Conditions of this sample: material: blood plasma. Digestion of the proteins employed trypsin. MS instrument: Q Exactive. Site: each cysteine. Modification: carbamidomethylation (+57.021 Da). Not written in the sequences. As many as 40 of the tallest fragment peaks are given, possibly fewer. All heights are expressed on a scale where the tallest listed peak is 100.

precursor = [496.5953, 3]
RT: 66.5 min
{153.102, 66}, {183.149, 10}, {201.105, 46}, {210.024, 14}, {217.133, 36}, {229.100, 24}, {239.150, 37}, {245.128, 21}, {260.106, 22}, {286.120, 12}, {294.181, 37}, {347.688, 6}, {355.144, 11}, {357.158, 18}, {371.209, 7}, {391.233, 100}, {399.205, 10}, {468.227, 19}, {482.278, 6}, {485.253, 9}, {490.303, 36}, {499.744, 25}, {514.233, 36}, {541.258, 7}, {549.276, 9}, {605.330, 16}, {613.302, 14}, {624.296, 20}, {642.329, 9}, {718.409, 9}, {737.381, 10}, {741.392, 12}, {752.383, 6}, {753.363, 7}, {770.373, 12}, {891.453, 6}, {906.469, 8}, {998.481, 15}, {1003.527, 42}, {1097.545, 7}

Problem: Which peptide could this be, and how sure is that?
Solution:
  PMQKPGMIDVPFK (very strong, 99%)

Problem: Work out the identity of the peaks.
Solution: y3 at 391.233; a2 at 201.105; y9 at 1003.527; y2 at 294.181; internal PF-CO at 217.133; internal PGMID at 514.233; y4 at 490.303; b9++ at 499.744; b2 at 229.100; internal MQ at 260.106; internal PF at 245.128; b4-NH3 at 468.227; b3 at 357.158; y5 at 605.330; b9 at 998.481; internal PGMIDV at 613.302; internal PGM at 286.120; b7 at 770.373; internal PGMI at 399.205; b4 at 485.253; y6 at 718.409; b10++ at 549.276; y8 at 906.469; b10 at 1097.545

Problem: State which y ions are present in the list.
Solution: y2, y3, y4, y5, y6, y8 and y9.

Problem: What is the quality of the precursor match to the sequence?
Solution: Calc. m/z 496.5965, error -2.4 ppm.

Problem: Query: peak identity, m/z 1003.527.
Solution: The ion y9 accounts for m/z 1003.527: the last 9 residues (PGMIDVPFK), charge 1+.